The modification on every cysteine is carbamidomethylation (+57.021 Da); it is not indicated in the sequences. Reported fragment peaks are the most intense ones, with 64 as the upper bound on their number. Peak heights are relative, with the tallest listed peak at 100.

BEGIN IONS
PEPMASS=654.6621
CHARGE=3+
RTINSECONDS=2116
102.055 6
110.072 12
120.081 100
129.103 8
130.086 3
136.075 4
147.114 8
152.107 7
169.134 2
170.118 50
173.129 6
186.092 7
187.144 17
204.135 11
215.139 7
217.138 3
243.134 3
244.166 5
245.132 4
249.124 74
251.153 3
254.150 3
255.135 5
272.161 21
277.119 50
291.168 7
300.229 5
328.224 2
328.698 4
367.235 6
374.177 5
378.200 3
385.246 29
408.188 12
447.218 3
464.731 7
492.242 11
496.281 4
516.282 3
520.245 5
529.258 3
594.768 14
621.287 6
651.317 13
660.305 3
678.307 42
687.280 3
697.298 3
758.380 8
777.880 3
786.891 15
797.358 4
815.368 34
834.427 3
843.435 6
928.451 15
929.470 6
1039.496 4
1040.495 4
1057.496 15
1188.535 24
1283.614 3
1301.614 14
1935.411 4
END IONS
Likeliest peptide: FELGK[hydroxyisobutyryl]LMELHGEGGSSGK
Confidence: fairly confident, 90%
Competing matches: nothing close
Mods: hydroxyisobutyrylation on K5; Elemental formula: C85H136N22O29S; Monoisotopic mass: 1960.9564 Da; Mass error: +4.1 ppm; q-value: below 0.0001; Observed mass: 1960.964 Da; Order taken from the database: F1-E2
Interpreted peaks: 102.055 [Imm-E], 110.072 [Imm-H], 120.081 [Imm-F], 129.103 [y1-H2O], 130.086 [y1-NH3], 147.114 [y1], 204.135 [y2], 215.139 [internal-EL-CO], 217.138 [internal-LM-CO], 243.134 [internal-EL], 244.166 [internal-GK[hydroxyisobutyryl]-CO], 245.132 [internal-LM], 249.124 [a2], 251.153 [internal-LH], 272.161 [internal-GK[hydroxyisobutyryl]], 277.119 [b2], 291.168 [y3], 300.229 [internal-K[hydroxyisobutyryl]L-CO], 328.224 [internal-K[hydroxyisobutyryl]L], 374.177 [internal-LME], 378.200 [y4], 385.246 [internal-LGK[hydroxyisobutyryl]], 408.188 [y9²⁺], 464.731 [y10²⁺], 492.242 [y6], 520.245 [y11-H2O²⁺], 594.768 [y12²⁺], 621.287 [y7], 651.317 [y13²⁺], 678.307 [y8], 758.380 [y14²⁺], 777.880 [y15-H2O²⁺], 786.891 [y15²⁺], 797.358 [y9-H2O], 815.368 [y9], 834.427 [y16-H2O²⁺], 843.435 [y16²⁺], 928.451 [y10], 1057.496 [y11], 1188.535 [y12], 1283.614 [y13-H2O], 1301.614 [y13]

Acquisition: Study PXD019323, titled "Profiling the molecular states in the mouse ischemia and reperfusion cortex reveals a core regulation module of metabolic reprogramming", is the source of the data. The sample analysed here came from Mus musculus. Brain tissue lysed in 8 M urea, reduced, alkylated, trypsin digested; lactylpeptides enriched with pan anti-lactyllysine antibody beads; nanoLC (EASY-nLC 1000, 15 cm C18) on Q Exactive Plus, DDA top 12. The digestion used trypsin. Instrument: Q Exactive Plus (fragmentation by HCD).